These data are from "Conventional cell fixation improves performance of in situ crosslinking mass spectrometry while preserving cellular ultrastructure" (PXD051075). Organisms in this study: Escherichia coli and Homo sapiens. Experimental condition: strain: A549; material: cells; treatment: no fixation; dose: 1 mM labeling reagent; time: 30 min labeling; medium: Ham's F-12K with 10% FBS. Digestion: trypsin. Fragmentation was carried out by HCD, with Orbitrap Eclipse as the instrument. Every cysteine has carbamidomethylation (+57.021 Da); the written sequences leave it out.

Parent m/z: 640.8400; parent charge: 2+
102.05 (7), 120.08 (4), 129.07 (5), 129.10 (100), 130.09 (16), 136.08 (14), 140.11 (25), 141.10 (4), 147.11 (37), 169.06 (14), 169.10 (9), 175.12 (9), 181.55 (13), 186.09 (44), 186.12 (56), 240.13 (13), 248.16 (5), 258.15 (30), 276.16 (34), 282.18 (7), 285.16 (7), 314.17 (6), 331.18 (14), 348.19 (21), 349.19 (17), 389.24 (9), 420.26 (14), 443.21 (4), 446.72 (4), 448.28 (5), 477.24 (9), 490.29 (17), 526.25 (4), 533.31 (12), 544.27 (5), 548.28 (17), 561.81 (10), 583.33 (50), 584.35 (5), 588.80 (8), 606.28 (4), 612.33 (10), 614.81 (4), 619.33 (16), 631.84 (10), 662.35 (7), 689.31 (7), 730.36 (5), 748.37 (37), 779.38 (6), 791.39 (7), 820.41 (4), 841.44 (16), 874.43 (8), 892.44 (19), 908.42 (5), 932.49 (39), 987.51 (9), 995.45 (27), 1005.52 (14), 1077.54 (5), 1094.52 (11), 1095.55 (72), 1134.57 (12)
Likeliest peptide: GKYK[Propionyl]EETIEK - probable
Modifications: propionylation on K4; Bonds covered: 9 of 9; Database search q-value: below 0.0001; Protein: Large ribosomal subunit protein uL24 (RPL26, P61254); Observed mass: 1279.665 Da; Order not fixed by the main ion series: none
Ion assignments: 102.05 = imm E; 129.10 = y1-H2O; 130.09 = y1-NH3; 136.08 = imm Y; 147.11 = y1; 169.10 = b2-NH3; 186.12 = b2; 258.15 = y2-H2O; 276.16 = y2; 314.17 = internal K[Propionyl]E; 331.18 = b3-H2O; 348.19 = internal YK[Propionyl]; 349.19 = b3; 389.24 = y3; 443.21 = internal K[Propionyl]EE; 446.72 = b7²⁺; 477.24 = internal YK[Propionyl]E; 490.29 = y4; 533.31 = b4; 544.27 = internal K[Propionyl]EET; 548.28 = y8²⁺; 606.28 = internal YK[Propionyl]EE; 612.33 = y9²⁺; 619.33 = y5; 631.84 = p-H2O²⁺; 662.35 = b5; 730.36 = y6-H2O; 748.37 = y6; 791.39 = b6; 874.43 = b7-H2O; 892.44 = b7; 932.49 = y7; 987.51 = b8-H2O; 1005.52 = b8; 1077.54 = y8-H2O; 1095.55 = y8; 1134.57 = b9